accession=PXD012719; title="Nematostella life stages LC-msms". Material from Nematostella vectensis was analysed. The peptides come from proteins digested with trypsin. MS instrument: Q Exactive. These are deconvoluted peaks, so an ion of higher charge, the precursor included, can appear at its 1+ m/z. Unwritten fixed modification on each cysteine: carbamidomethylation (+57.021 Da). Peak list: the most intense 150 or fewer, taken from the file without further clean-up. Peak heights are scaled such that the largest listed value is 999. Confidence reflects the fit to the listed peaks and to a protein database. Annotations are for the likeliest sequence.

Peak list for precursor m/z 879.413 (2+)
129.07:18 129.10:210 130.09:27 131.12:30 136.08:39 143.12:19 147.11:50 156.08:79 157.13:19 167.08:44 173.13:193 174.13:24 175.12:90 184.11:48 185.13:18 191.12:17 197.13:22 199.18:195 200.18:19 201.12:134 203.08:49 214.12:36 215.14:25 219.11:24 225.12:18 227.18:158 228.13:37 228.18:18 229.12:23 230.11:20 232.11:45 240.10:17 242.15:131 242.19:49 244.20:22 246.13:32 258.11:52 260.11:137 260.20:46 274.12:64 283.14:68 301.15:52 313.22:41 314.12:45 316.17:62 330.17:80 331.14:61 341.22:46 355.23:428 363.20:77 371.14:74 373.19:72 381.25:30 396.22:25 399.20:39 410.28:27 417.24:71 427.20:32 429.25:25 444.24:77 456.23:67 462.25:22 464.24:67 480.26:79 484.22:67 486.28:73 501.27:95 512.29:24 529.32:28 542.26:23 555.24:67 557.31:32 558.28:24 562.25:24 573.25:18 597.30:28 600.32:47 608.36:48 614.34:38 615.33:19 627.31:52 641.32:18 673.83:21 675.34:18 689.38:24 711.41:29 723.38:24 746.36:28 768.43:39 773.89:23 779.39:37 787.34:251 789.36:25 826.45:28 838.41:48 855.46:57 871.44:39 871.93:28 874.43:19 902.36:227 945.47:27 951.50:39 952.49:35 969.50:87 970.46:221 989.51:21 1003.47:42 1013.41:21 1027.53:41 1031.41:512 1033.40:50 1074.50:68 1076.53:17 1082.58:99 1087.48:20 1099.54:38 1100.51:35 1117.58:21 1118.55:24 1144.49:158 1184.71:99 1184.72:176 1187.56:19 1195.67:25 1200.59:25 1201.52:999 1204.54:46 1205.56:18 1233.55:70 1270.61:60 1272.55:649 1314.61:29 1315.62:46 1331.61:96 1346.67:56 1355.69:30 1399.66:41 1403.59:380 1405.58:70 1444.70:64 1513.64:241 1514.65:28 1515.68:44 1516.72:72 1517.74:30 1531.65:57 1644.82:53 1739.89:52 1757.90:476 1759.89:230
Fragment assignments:
m/z 175.12: y1 +R
m/z 363.20: y3 +ST
m/z 464.24: y4 +T
m/z 627.31: y5 +Y
m/z 787.34: y6 +C
m/z 902.36: y7 +D
m/z 1031.41: y8 +E
m/z 1144.49: y9 +I
m/z 1201.52: y10 +G
m/z 1272.55: y11 +A
m/z 1403.59: y12 +M
m/z 1531.65: y13 +Q
m/z 227.18: b2 +LL
m/z 355.23: b3 +Q
m/z 486.28: b4 +M
m/z 557.31: b5 +A
m/z 614.34: b6 +G
m/z 1513.64: y13-H2O
m/z 597.30: b6-NH3
m/z 199.18: a2
m/z 529.32: a5
m/z 129.07: internal AG
m/z 203.08: internal MA
m/z 232.11: internal QM-CO
m/z 242.15: internal LQ
m/z 260.11: internal QM
m/z 331.14: internal QMA
m/z 373.19: internal LQM
m/z 136.08: immonium Y
m/z 200.18: a2 13C
m/z 228.18: b2 13C
m/z 1514.65: y13-H2O 13C
Peptide matches:
  LLQMAGIEDCYTSTR 0.99
Mods: only the fixed ones; Elemental formula: C73H120N20O26S2; Species: Nematostella vectensis; Precursor neutral mass: 1756.811 Da